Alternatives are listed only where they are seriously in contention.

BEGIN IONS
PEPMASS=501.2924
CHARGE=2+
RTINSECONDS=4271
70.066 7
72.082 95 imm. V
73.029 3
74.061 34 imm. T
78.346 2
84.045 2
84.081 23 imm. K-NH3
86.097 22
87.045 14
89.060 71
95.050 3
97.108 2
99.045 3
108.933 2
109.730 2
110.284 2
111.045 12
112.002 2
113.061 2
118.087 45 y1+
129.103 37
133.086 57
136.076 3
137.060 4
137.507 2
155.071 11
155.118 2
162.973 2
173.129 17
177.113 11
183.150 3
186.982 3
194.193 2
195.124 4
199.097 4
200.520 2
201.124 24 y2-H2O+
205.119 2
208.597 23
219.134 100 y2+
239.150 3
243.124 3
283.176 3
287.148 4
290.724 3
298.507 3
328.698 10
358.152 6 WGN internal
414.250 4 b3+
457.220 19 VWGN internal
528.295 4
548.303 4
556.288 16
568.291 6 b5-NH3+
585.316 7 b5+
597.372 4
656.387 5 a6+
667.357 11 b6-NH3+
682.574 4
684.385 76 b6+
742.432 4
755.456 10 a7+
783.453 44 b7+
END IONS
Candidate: KVWGNVVTV - 0.99
Mods: none; Molecular formula: C47H76N12O12; Calculated mass: 1000.5706 Da; Precursor mass error: -0.3 ppm; Bond coverage: 5 of 8; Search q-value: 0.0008; Protein's organism: Homo sapiens; Observed mass: 1000.570 Da; Residues whose order the peaks leave open: K1-W3, G4-N5

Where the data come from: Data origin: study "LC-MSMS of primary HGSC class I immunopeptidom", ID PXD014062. Sample organism: Homo sapiens. Survey of the MHC class I immunopeptidome of primary high-grade serous ovarian cancer tumors to find tumor-specific antigens, including those from non-exonic and aberrantly expressed sequences. Each tumor was analysed separately, with some tumors injected twice; there are no treatment or control groups. Recorded for this sample: material: ovarian tumor tissue; clinical group: high-grade serous ovarian carcinoma; extract: MHC class I immunoprecipitated peptides (W6/32). Digestion: none; peptides measured without protease treatment. For these measurements the instrument was Q Exactive HF.